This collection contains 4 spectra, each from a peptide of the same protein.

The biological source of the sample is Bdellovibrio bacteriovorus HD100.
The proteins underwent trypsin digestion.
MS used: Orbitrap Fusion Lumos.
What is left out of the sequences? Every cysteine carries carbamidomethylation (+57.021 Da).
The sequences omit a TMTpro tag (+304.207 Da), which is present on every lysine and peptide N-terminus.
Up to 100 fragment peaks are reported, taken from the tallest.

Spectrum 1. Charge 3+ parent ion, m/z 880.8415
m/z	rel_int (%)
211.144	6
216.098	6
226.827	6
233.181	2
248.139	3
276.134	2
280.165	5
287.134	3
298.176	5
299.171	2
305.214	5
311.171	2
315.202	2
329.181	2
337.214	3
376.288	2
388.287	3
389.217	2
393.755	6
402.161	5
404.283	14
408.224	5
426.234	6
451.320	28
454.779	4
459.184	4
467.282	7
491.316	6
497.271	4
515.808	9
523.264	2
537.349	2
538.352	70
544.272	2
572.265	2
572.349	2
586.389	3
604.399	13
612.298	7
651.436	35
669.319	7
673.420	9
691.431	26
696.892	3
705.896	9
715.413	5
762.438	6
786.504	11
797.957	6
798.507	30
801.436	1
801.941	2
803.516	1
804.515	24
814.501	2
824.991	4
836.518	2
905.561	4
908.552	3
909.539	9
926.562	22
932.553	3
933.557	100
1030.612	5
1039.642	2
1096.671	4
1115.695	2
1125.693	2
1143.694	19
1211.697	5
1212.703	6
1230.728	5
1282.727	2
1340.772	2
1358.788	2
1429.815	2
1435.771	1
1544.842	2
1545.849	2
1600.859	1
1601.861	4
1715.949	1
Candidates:
1. VSLSIEPISQADGIQFISK | 99%
Labelled peaks: 451.320 y1, 538.352 y2, 651.436 y3, 798.507 y4, 926.562 y5, 1039.642 y6, 1096.671 y7, 1211.697 y8, 1282.727 y9, 705.896 y10(2+), 404.283 b1, 491.316 b2, 604.399 b3, 691.431 b4, 804.515 b5, 933.557 b6, 1030.612 b7, 1143.694 b8, 1230.728 b9, 1358.788 b10, 1429.815 b11, 1544.842 b12, 1601.861 b13, 908.552 y5-H2O, 909.539 y5-NH3, 454.779 y5-H2O(2+), 696.892 y10-H2O(2+), 586.389 b3-H2O, 673.420 b4-H2O, 786.504 b5-H2O, 1125.693 b8-H2O, 1340.772 b10-H2O, 376.288 a1, 905.561 a6, 1115.695 a8, 211.144 internal PI, 216.098 internal SQ, 248.139 internal QF-CO, 276.134 internal QF, 280.165 internal PIS-H2O, 287.134 internal SQA, 298.176 internal PIS, 299.171 internal GIQ, 311.171 internal ISQ-H2O, 329.181 internal ISQ, 389.217 internal IQF, 402.161 internal SQAD, 426.234 internal PISQ, 497.271 internal PISQA, 612.298 internal PISQAD, 305.214 cleaved tag, 1212.703 y8 13C, 1545.849 b12 13C

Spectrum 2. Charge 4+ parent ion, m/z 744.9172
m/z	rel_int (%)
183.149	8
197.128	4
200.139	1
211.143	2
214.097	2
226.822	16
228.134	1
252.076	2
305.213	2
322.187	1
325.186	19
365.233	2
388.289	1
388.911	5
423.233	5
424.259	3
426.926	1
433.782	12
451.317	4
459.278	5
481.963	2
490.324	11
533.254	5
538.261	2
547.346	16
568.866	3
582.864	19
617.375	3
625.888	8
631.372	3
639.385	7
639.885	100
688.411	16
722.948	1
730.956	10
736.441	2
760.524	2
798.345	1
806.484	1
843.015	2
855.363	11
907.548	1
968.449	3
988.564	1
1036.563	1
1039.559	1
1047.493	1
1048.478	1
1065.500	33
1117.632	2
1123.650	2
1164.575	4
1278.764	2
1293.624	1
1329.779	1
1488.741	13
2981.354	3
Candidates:
1. EKLNANPIPVQVPIGMEDTFR | 99%
Labelled peaks: 322.187 y2, 423.233 y3, 538.261 y4, 798.345 y6, 855.363 y7, 968.449 y8, 1065.500 y9, 533.254 y9(2+), 1164.575 y10, 1488.741 y13, 433.782 b2(2+), 490.324 b3(2+), 547.346 b4(2+), 582.864 b5(2+), 1278.764 b6, 639.885 b6(2+), 688.411 b7(2+), 843.015 b10(2+), 1047.493 y9-H2O, 1048.478 y9-NH3, 631.372 b6-NH3(2+), 736.441 b8-NH3(2+), 183.149 internal PI-CO, 197.128 internal PV, 200.139 internal LN-CO, 211.143 internal PI, 228.134 internal LN, 325.186 internal NPI, 305.213 cleaved tag

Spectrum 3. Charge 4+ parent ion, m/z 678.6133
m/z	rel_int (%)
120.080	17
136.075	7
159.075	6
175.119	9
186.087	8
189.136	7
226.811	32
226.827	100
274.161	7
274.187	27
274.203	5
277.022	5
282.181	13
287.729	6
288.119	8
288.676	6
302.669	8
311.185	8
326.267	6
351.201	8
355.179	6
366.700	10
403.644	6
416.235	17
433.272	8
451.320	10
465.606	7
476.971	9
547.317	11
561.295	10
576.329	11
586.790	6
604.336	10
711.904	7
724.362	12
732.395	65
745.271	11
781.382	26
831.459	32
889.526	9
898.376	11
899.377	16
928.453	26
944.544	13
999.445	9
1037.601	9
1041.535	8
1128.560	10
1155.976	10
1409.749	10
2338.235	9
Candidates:
1. QGGGQVISAEAPLASLFGYATDVR | 99%
Labelled peaks: 175.119 y1, 274.187 y2, 561.295 y5, 724.362 y6, 781.382 y7, 928.453 y8, 1041.535 y9, 1128.560 y10, 1409.749 y13, 433.272 b1, 547.317 b3, 604.336 b4, 732.395 b5, 831.459 b6, 944.544 b7, 159.075 internal SA, 186.087 internal GQ, 282.181 internal APL, 288.119 internal SAE, 120.080 imm(F), 136.075 imm(Y)

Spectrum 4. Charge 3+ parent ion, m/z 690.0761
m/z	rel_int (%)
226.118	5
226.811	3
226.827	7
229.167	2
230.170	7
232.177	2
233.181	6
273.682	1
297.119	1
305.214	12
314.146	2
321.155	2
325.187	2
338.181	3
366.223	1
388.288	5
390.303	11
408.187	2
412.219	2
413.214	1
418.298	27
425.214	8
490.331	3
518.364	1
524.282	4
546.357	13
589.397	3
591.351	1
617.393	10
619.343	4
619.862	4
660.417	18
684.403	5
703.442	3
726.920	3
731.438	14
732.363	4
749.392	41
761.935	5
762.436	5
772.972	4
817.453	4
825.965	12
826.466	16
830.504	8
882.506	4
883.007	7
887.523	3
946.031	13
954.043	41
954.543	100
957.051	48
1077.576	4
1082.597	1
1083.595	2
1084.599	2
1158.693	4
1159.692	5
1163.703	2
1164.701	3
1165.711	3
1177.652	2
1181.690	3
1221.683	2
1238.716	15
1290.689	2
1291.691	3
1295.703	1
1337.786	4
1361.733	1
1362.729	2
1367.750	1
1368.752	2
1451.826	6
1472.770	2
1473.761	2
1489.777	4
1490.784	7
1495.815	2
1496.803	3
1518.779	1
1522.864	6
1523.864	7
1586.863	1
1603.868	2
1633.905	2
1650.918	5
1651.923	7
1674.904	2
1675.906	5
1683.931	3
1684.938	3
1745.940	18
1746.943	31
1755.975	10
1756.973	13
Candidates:
1. IQANVGKPQVSYR | 99%
Labelled peaks: 338.181 y2, 425.214 y3, 524.282 y4, 749.392 y6, 1181.690 y7, 591.351 y7(2+), 1238.716 y8, 619.862 y8(2+), 1337.786 y9, 1451.826 y10, 1522.864 y11, 761.935 y11(2+), 1650.918 y12, 825.965 y12(2+), 418.298 b1, 546.357 b2, 617.393 b3, 731.438 b4, 830.504 b5, 887.523 b6, 660.417 b7(2+), 772.972 b9(2+), 321.155 y2-NH3, 408.187 y3-NH3, 732.363 y6-NH3, 1221.683 y8-NH3, 1633.905 y12-NH3, 817.453 y12-NH3(2+), 390.303 a1, 518.364 a2, 589.397 a3, 703.442 a4, 684.403 parent-NH3(3+), 314.146 internal QAN, 325.187 internal PQV, 412.219 internal PQVS, 413.214 internal QANV, 305.214 cleaved tag, 762.436 y11(2+) 13C, 826.466 y12(2+) 13C, 1523.864 y11 13C, 1651.923 y12 13C

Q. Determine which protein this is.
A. Elongation factor G 1 (fusA1, Q6MJ13).

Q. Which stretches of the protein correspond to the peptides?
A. EKLNANPIPVQVPIGMEDTFR (158-178), IQANVGKPQVSYR (477-489), VSLSIEPISQADGIQFISK (515-533), QGGGQVISAEAPLASLFGYATDVR (644-667).

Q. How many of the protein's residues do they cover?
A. Coverage by residue: 77 of 701 (11%).